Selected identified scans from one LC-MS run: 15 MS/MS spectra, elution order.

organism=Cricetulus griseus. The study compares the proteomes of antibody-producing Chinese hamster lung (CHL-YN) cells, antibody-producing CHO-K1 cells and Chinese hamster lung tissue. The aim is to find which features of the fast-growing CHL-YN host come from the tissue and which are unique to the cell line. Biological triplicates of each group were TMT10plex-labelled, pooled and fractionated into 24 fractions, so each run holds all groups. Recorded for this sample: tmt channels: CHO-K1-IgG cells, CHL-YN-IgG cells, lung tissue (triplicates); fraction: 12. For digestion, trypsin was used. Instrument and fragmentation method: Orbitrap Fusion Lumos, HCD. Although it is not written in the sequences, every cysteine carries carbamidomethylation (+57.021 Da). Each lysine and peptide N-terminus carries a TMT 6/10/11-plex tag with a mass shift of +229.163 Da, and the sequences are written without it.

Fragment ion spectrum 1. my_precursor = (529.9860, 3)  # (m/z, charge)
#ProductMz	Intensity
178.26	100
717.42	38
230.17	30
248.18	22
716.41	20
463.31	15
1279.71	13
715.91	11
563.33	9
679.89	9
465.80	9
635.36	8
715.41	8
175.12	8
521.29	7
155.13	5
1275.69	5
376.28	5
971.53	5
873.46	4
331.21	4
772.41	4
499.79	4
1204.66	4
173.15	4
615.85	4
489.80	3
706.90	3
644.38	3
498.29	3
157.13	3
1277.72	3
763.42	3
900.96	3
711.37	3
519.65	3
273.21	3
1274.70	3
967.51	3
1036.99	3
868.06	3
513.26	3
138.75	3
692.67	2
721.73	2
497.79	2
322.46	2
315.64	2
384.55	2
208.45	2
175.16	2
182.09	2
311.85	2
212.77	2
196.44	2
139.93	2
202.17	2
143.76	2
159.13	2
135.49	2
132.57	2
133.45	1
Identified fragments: 376.28 (y1 +K) | 463.31 (y2 +S) | 635.36 (y4 +GD) | 772.41 (y5 +H) | 873.46 (y6 +T) | 644.38 (y8(2+) +GK) | 563.33 (b7(2+)) | 273.21 (a1) | 230.17 (whole tag)
Top candidate: AGKTHGDSK
Est. probability: 90%

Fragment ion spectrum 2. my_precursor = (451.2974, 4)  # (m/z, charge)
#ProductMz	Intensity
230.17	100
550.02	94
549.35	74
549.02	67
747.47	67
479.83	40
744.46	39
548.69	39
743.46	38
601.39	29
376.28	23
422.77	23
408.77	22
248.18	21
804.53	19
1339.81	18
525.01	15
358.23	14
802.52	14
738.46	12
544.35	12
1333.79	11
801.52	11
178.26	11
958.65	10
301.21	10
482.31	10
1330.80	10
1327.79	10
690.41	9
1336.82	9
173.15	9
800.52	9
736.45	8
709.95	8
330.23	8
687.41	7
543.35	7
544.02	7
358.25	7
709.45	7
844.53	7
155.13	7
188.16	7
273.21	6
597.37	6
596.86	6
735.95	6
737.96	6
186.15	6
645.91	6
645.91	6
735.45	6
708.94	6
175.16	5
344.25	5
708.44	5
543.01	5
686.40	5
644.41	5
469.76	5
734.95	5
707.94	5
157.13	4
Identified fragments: 376.28 (y1 +K) | 958.65 (y4 +PQK) | 479.83 (y4(2+)) | 544.35 (y5(2+) +E) | 358.23 (b1 +Q) | 358.25 (b2(2+) +K) | 844.53 (b3 +E) | 422.77 (b3(2+)) | 330.23 (a1) | 230.17 (whole tag)
Top candidate: QKEPQKK
Est. probability: 90%

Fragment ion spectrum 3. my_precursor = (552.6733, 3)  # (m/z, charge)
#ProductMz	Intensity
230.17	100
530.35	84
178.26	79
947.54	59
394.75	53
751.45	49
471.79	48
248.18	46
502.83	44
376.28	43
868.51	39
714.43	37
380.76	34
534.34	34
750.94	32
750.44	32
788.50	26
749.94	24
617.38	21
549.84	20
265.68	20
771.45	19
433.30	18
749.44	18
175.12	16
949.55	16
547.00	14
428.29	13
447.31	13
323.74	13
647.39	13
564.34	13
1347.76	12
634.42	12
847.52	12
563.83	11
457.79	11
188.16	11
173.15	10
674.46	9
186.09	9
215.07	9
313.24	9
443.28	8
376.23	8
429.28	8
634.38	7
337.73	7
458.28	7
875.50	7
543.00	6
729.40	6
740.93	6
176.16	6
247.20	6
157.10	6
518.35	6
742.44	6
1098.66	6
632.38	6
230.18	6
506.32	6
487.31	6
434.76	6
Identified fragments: 376.28 (y1 +K) | 433.30 (y2 +G) | 530.35 (y3 +P) | 265.68 (y3(2+)) | 617.38 (y4 +S) | 714.43 (y5 +P) | 771.45 (y6 +G) | 868.51 (y7 +P) | 434.76 (y7(2+)) | 674.46 (b2 +SK) | 337.73 (b2(2+)) | 788.50 (b3 +N) | 394.75 (b3(2+)) | 443.28 (b4(2+) +P) | 471.79 (b5(2+) +G) | 563.83 (b7(2+) +PS) | 547.00 (prec-NH3(3+)) | 230.17 (whole tag) | 564.34 (b7(2+) 13C)
Top candidate: SKNPGPSPGK
Est. probability: 99%

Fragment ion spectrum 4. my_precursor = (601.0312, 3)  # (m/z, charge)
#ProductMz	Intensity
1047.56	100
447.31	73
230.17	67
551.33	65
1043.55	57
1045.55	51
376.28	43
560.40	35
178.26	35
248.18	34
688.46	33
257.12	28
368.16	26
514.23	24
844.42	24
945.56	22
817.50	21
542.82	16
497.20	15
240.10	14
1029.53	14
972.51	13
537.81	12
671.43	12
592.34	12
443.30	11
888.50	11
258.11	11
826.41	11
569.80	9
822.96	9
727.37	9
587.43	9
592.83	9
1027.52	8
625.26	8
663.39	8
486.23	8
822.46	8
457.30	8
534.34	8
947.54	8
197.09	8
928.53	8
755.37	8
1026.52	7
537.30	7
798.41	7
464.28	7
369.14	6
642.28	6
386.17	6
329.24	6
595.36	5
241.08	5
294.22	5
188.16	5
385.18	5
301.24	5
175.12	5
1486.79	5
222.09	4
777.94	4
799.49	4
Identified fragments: 376.28 (y1 +K) | 534.34 (y3 +GT) | 663.39 (y4 +E) | 888.50 (y6 +PQ) | 587.43 (b1 +K) | 294.22 (b1(2+)) | 457.30 (b4(2+) +PTQ) | 595.36 (prec-NH3(3+)) | 230.17 (whole tag)
Top candidate: KPTQPQEGTK
Est. probability: 90%

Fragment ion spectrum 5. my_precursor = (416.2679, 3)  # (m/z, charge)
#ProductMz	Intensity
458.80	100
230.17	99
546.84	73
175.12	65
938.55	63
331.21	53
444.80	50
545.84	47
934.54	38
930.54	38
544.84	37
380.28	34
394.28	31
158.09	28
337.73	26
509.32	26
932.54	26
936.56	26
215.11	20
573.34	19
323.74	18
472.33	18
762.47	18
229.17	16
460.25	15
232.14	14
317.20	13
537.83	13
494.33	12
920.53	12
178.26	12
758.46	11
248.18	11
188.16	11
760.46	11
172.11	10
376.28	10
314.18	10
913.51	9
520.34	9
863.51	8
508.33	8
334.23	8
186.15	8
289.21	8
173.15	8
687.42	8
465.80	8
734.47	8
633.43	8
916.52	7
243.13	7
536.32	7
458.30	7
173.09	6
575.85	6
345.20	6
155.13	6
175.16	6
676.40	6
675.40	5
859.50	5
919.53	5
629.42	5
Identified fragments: 175.12 (y1 +R) | 232.14 (y2 +G) | 331.21 (y3 +V) | 460.25 (y4 +E) | 573.34 (y5 +L) | 465.80 (y6(2+) +K) | 317.20 (b1 +S) | 337.73 (b2(2+) +K) | 394.28 (b3(2+) +L) | 458.80 (b4(2+) +E) | 508.33 (b5(2+) +V) | 158.09 (y1-NH3) | 215.11 (y2-NH3) | 314.18 (y3-NH3) | 289.21 (a1) | 230.17 (whole tag)
Top candidate: SKLEVGR
Est. probability: 99%

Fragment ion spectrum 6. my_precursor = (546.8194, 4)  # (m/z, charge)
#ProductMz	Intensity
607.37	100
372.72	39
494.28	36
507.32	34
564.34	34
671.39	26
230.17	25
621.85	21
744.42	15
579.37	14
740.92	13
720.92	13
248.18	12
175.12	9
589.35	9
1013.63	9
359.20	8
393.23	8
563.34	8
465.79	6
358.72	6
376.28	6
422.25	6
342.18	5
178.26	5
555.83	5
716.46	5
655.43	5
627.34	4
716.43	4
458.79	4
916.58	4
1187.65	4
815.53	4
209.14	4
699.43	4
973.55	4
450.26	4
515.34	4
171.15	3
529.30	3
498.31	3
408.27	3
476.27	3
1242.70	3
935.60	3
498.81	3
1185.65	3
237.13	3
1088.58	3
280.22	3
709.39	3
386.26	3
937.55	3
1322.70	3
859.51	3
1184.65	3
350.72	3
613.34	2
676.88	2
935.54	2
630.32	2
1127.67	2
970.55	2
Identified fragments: 175.12 (y1 +R) | 359.20 (y3 +PS) | 716.46 (y4 +K) | 815.53 (y5 +V) | 408.27 (y5(2+)) | 916.58 (y6 +T) | 458.79 (y6(2+)) | 1013.63 (y7 +P) | 507.32 (y7(2+)) | 1127.67 (y8 +N) | 564.34 (y8(2+)) | 1242.70 (y9 +D) | 621.85 (y9(2+)) | 671.39 (y10(2+) +V) | 720.92 (y11(2+) +V) | 393.23 (b1 +Y) | 494.28 (b2 +T) | 607.37 (b3 +L) | 744.42 (b4 +H) | 372.72 (b4(2+)) | 422.25 (b5(2+) +V) | 529.30 (b7(2+) +VD) | 342.18 (y3-NH3) | 699.43 (y4-NH3) | 498.31 (y7-H2O(2+)) | 498.81 (y7-NH3(2+)) | 555.83 (y8-NH3(2+)) | 613.34 (y9-NH3(2+)) | 476.27 (b2-H2O) | 589.35 (b3-H2O) | 579.37 (a3) | 716.43 (a4) | 209.14 (internal HV-CO) | 237.13 (internal HV) | 655.43 (internal PTVK) | 230.17 (whole tag)
Top candidate: YTLHVVDNPTVKPSR
Est. probability: 99%

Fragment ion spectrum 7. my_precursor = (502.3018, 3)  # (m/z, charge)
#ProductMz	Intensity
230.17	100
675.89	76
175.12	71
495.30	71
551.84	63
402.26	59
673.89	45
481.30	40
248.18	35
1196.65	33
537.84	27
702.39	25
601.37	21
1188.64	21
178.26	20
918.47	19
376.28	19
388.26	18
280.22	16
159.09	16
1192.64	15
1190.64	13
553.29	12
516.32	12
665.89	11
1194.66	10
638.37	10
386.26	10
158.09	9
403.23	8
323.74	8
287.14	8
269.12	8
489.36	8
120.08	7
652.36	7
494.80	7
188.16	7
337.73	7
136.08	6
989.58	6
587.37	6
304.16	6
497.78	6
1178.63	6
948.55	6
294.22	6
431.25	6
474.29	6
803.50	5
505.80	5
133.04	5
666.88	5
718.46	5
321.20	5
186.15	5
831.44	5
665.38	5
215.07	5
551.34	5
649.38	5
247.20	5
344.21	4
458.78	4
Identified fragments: 175.12 (y1 +R) | 304.16 (y2 +E) | 403.23 (y3 +V) | 516.32 (y4 +L) | 702.39 (y5 +W) | 831.44 (y6 +E) | 918.47 (y7 +S) | 294.22 (b1(2+) +K) | 337.73 (b2(2+) +S) | 803.50 (b3 +E) | 402.26 (b3(2+)) | 989.58 (b4 +W) | 495.30 (b4(2+)) | 551.84 (b5(2+) +L) | 601.37 (b6(2+) +V) | 665.89 (b7(2+) +E) | 158.09 (y1-NH3) | 287.14 (y2-NH3) | 159.09 (W immonium) | 230.17 (whole tag)
Top candidate: KSEWLVER
Est. probability: 99%

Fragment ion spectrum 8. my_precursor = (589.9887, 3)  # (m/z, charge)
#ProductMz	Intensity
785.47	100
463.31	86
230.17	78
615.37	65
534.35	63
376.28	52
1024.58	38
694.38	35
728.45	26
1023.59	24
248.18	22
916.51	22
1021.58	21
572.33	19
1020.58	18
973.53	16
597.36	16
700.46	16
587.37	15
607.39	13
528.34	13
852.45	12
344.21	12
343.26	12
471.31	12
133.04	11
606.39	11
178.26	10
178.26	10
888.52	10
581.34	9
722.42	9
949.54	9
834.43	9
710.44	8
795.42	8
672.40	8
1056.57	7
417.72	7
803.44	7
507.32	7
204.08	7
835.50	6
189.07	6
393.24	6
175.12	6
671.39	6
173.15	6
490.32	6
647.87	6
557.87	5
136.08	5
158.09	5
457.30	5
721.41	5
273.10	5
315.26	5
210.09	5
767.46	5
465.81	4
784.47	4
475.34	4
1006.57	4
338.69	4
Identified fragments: 376.28 (y1 +K) | 463.31 (y2 +S) | 534.35 (y3 +A) | 694.38 (y4 +C) | 795.42 (y5 +T) | 852.45 (y6 +G) | 343.26 (b1 +L) | 471.31 (b2 +Q) | 528.34 (b3 +G) | 615.37 (b4 +S) | 728.45 (b5 +I) | 785.47 (b6 +G) | 916.51 (b7 +M) | 973.53 (b8 +G) | 338.69 (y4-H2O(2+)) | 834.43 (y6-H2O) | 417.72 (y6-H2O(2+)) | 597.36 (b4-H2O) | 710.44 (b5-H2O) | 767.46 (b6-H2O) | 1056.57 (b9-H2O) | 315.26 (a1) | 587.37 (a4) | 700.46 (a5) | 888.52 (a7) | 189.07 (internal GM) | 133.04 (C(cam) immonium) | 230.17 (whole tag)
Top candidate: LQGSIGMGTCASK
Est. probability: 99%

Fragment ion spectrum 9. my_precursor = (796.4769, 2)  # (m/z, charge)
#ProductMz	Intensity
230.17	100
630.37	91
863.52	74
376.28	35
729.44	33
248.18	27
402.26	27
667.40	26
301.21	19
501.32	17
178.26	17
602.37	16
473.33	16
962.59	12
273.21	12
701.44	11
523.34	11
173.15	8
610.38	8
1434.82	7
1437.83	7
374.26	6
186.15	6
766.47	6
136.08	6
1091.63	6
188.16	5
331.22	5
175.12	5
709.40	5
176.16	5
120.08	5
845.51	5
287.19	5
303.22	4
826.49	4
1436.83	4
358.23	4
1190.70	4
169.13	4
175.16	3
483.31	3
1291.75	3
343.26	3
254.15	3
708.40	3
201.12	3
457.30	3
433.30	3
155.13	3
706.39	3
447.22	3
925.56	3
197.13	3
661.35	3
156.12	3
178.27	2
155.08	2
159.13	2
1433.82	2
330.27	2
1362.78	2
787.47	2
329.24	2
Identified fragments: 376.28 (y1 +K) | 523.34 (y2 +F) | 610.38 (y3 +S) | 667.40 (y4 +G) | 766.47 (y5 +V) | 863.52 (y6 +P) | 962.59 (y7 +V) | 1091.63 (y8 +E) | 1190.70 (y9 +V) | 1291.75 (y10 +T) | 301.21 (b1 +A) | 402.26 (b2 +T) | 501.32 (b3 +V) | 630.37 (b4 +E) | 729.44 (b5 +V) | 826.49 (b6 +P) | 925.56 (b7 +V) | 845.51 (y6-H2O) | 483.31 (b3-H2O) | 273.21 (a1) | 374.26 (a2) | 473.33 (a3) | 602.37 (a4) | 701.44 (a5) | 787.47 (prec-H2O(2+)) | 169.13 (internal VP-CO) | 197.13 (internal VP) | 201.12 (internal TV) | 254.15 (internal PVG) | 120.08 (F immonium) | 230.17 (whole tag)
Top candidate: ATVEVPVGSFK
Est. probability: 99%

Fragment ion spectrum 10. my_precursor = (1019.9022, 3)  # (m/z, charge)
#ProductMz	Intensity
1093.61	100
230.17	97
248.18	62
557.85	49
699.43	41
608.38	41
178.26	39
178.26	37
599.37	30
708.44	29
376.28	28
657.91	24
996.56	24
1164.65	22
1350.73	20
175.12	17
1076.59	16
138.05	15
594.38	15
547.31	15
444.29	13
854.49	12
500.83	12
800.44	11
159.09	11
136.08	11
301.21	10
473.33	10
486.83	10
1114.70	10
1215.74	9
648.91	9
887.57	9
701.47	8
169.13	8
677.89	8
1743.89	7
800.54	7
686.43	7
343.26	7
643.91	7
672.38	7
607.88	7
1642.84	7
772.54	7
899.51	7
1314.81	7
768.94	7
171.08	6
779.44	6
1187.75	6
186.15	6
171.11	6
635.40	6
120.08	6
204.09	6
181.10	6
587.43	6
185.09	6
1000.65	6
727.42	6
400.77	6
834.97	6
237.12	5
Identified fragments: 175.12 (y1 +R) | 672.38 (y6) | 800.44 (y7 +Q) | 899.51 (y8 +V) | 996.56 (y9 +P) | 1093.61 (y10 +P) | 547.31 (y10(2+)) | 1164.65 (y11 +A) | 1350.73 (y12 +W) | 1642.84 (y14 +YE) | 1743.89 (y15 +T) | 587.43 (b1 +K) | 701.47 (b2 +N) | 800.54 (b3 +V) | 400.77 (b3(2+)) | 887.57 (b4 +S) | 444.29 (b4(2+)) | 1000.65 (b5 +I) | 500.83 (b5(2+)) | 1114.70 (b6 +N) | 557.85 (b6(2+)) | 1215.74 (b7 +T) | 608.38 (b7(2+)) | 1314.81 (b8 +V) | 657.91 (b8(2+)) | 708.44 (b9(2+) +T) | 854.49 (b11(2+) +YE) | 1076.59 (y10-NH3) | 599.37 (b7-H2O(2+)) | 648.91 (b8-H2O(2+)) | 699.43 (b9-H2O(2+)) | 772.54 (a3) | 1187.75 (a7) | 136.08 (Y immonium) | 159.09 (W immonium) | 230.17 (whole tag)
Top candidate: KNVSINTVTYEWAPPVQNQALAR
Est. probability: 99%

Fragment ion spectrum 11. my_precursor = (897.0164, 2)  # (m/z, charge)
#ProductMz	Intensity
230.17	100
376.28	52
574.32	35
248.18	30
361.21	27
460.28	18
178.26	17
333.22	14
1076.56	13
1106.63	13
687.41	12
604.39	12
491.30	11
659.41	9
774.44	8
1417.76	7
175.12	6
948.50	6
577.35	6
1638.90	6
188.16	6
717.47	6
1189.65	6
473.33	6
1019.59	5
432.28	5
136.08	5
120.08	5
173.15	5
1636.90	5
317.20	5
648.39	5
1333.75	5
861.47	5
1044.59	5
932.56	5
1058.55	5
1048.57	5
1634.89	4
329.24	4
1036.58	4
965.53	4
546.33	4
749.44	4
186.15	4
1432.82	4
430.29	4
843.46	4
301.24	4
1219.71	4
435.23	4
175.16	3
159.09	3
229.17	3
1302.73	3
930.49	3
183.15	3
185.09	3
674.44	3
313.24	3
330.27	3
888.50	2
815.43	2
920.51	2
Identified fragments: 376.28 (y1 +K) | 491.30 (y2 +D) | 604.39 (y3 +L) | 717.47 (y4 +I) | 932.56 (y6 +SQ) | 1019.59 (y7 +S) | 1106.63 (y8 +S) | 1219.71 (y9 +I) | 1333.75 (y10 +N) | 1432.82 (y11 +V) | 361.21 (b1 +M) | 460.28 (b2 +V) | 574.32 (b3 +N) | 687.41 (b4 +I) | 774.44 (b5 +S) | 861.47 (b6 +S) | 948.50 (b7 +S) | 1076.56 (b8 +Q) | 1189.65 (b9 +I) | 1302.73 (b10 +L) | 1417.76 (b11 +D) | 843.46 (b6-H2O) | 930.49 (b7-H2O) | 1058.55 (b8-H2O) | 333.22 (a1) | 432.28 (a2) | 546.33 (a3) | 659.41 (a4) | 920.51 (a7) | 1048.57 (a8) | 888.50 (prec-NH3(2+)) | 230.17 (whole tag)
Top candidate: MVNISSSQILDK
Est. probability: 99%

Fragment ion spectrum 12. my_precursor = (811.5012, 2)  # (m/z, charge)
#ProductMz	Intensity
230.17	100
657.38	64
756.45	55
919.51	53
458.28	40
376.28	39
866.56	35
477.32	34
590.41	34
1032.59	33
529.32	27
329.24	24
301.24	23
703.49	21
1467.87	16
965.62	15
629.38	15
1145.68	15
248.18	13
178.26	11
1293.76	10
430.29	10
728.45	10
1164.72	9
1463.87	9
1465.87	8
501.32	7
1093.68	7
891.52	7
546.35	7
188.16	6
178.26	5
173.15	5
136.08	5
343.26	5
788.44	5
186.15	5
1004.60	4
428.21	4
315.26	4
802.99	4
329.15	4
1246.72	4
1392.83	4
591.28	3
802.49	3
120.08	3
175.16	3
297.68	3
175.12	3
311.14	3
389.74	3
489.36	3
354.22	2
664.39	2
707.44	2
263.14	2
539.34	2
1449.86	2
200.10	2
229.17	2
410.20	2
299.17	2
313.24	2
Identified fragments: 376.28 (y1 +K) | 477.32 (y2 +T) | 590.41 (y3 +L) | 703.49 (y4 +I) | 866.56 (y5 +Y) | 965.62 (y6 +V) | 1093.68 (y7 +Q) | 1164.72 (y8 +A) | 1293.76 (y9 +E) | 329.24 (b1 +V) | 458.28 (b2 +E) | 529.32 (b3 +A) | 657.38 (b4 +Q) | 756.45 (b5 +V) | 919.51 (b6 +Y) | 1032.59 (b7 +I) | 1145.68 (b8 +L) | 1246.72 (b9 +T) | 301.24 (a1) | 430.29 (a2) | 501.32 (a3) | 629.38 (a4) | 728.45 (a5) | 891.52 (a6) | 1004.60 (a7) | 802.49 (prec-H2O(2+)) | 802.99 (prec-NH3(2+)) | 200.10 (internal AQ) | 263.14 (internal VY) | 299.17 (internal AQV) | 311.14 (internal EAQ-H2O) | 329.15 (internal EAQ) | 428.21 (internal EAQV) | 136.08 (Y immonium) | 230.17 (whole tag)
Top candidate: VEAQVYILTK
Est. probability: 99%

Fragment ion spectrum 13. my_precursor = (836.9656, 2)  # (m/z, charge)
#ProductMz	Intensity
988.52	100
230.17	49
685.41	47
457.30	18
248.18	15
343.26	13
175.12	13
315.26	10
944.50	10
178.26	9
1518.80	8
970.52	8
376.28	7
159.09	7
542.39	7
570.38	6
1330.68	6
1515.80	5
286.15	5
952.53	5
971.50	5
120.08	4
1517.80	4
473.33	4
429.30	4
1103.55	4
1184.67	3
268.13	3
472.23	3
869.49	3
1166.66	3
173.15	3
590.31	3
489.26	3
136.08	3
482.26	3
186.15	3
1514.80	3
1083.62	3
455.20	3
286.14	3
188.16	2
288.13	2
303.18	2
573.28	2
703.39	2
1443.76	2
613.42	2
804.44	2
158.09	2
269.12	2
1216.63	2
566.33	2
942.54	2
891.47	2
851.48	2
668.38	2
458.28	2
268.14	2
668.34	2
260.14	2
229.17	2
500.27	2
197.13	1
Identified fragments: 175.12 (y1 +R) | 303.18 (y2 +Q) | 489.26 (y3 +W) | 590.31 (y4 +T) | 703.39 (y5 +I) | 804.44 (y6 +T) | 891.47 (y7 +S) | 988.52 (y8 +P) | 1103.55 (y9 +D) | 1216.63 (y10 +I) | 1330.68 (y11 +N) | 343.26 (b1 +L) | 457.30 (b2 +N) | 570.38 (b3 +I) | 685.41 (b4 +D) | 869.49 (b6 +PS) | 1083.62 (b8 +TI) | 1184.67 (b9 +T) | 158.09 (y1-NH3) | 286.15 (y2-NH3) | 472.23 (y3-NH3) | 573.28 (y4-NH3) | 970.52 (y8-H2O) | 971.50 (y8-NH3) | 668.38 (b4-NH3) | 851.48 (b6-H2O) | 952.53 (b7-H2O) | 1166.66 (b9-H2O) | 315.26 (a1) | 429.30 (a2) | 542.39 (a3) | 260.14 (internal TW-CO) | 268.13 (internal PST-H2O) | 286.14 (internal PST) | 288.13 (internal TW) | 500.27 (internal PSTIT) | 159.09 (W immonium) | 230.17 (whole tag)
Top candidate: LNIDPSTITWQR
Est. probability: 99%

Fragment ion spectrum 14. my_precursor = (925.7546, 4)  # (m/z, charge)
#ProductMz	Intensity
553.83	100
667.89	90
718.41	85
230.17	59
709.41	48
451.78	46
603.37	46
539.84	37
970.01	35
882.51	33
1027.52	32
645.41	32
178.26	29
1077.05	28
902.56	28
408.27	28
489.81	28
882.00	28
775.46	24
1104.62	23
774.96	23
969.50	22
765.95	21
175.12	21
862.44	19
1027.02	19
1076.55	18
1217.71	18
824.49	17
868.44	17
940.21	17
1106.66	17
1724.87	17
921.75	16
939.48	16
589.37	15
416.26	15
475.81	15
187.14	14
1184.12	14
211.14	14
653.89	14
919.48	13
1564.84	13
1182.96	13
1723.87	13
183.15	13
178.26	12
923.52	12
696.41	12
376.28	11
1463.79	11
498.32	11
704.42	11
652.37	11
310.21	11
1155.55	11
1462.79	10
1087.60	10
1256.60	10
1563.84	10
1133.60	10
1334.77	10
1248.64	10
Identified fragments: 175.12 (y1 +R) | 416.26 (y3 +QL) | 902.56 (y5 +KE) | 451.78 (y5(2+)) | 1104.62 (y7 +SD) | 1217.71 (y8 +L) | 1462.79 (y10 +NM) | 1563.84 (y11 +T) | 1723.87 (y12 +C) | 862.44 (y12(2+)) | 969.50 (y14(2+) +TL) | 1027.02 (y15(2+) +D) | 1076.55 (y16(2+) +V) | 408.27 (b3(2+) +VKE) | 489.81 (b4(2+) +Y) | 1106.66 (b5 +Q) | 553.83 (b5(2+)) | 603.37 (b6(2+) +V) | 1334.77 (b7 +E) | 667.89 (b7(2+)) | 718.41 (b8(2+) +T) | 774.96 (b9(2+) +I) | 824.49 (b10(2+) +V) | 882.00 (b11(2+) +D) | 1087.60 (y7-NH3) | 709.41 (b8-H2O(2+)) | 765.95 (b9-H2O(2+)) | 923.52 (b12-H2O(2+)) | 230.17 (whole tag) | 775.46 (b9(2+) 13C) | 882.51 (b11(2+) 13C) | 970.01 (y14(2+) 13C) | 1027.52 (y15(2+) 13C) | 1077.05 (y16(2+) 13C) | 1463.79 (y10 13C) | 1564.84 (y11 13C) | 1724.87 (y12 13C)
Top candidate: VKEYQVETIVDTLCTNMLSDKEQLR
Est. probability: 99%

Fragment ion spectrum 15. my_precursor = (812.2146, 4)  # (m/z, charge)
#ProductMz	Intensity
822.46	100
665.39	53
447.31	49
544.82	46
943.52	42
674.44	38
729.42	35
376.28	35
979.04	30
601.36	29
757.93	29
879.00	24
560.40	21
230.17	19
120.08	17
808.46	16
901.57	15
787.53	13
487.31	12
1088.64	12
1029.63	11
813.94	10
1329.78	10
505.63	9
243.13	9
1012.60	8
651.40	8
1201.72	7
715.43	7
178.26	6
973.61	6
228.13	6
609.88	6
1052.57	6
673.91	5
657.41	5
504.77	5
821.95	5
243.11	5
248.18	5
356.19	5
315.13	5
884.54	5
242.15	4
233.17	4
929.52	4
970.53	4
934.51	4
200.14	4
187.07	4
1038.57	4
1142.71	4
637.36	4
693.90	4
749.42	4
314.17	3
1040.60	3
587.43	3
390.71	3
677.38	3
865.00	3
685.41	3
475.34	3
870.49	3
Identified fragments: 376.28 (y1 +K) | 447.31 (y2 +A) | 560.40 (y3 +L) | 674.44 (y4 +N) | 787.53 (y5 +L) | 901.57 (y6 +N) | 1029.63 (y7 +Q) | 1142.71 (y8 +I) | 587.43 (b1 +K) | 973.61 (b5) | 487.31 (b5(2+)) | 1088.64 (b6 +D) | 544.82 (b6(2+)) | 1201.72 (b7 +L) | 601.36 (b7(2+)) | 1329.78 (b8 +Q) | 665.39 (b8(2+)) | 729.42 (b9(2+) +Q) | 757.93 (b10(2+) +G) | 822.46 (b11(2+) +E) | 879.00 (b12(2+) +L) | 943.52 (b13(2+) +E) | 979.04 (b14(2+) +A) | 1052.57 (b15(2+) +F) | 657.41 (y4-NH3) | 884.54 (y6-NH3) | 1012.60 (y7-NH3) | 749.42 (b10-NH3(2+)) | 813.94 (b11-NH3(2+)) | 870.49 (b12-NH3(2+)) | 934.51 (b13-H2O(2+)) | 970.53 (b14-NH3(2+)) | 187.07 (internal GE) | 200.14 (internal NL-CO) | 228.13 (internal NL) | 242.15 (internal LQ) | 243.11 (internal QN) | 243.13 (internal EL) | 314.17 (internal LEA) | 315.13 (internal QGE) | 356.19 (internal IQN) | 120.08 (F immonium) | 230.17 (whole tag)
Top candidate: KGTIDDLQQGELEAFIQNLNLAK
Est. probability: 99%